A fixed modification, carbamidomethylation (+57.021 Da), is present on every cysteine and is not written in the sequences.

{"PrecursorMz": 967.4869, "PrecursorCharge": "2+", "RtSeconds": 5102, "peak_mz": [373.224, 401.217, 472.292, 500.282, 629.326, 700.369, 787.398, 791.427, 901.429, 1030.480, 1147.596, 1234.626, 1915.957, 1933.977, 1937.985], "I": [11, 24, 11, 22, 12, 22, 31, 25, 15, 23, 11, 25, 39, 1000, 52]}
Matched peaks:
791.427	y7
1147.596	y11
1234.626	y12
401.217	b4
500.282	b5
629.326	b6
700.369	b7
787.398	b8
901.429	b10
1030.480	b11
373.224	a4
472.292	a5
1933.977	precursor
Best match: PGFVVEASGGEIGNNLFAR
Certainty: 0.90
PTMs: none | Bond coverage: 8 of 18 | Termini: one end was not made by the enzyme

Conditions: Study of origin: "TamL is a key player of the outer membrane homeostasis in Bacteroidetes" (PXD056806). The sample originates from Flavobacterium johnsoniae. Conditions of this sample: medium: CYE medium. Digestion of the proteins employed trypsin. Mass spectrometer: timsTOF Pro.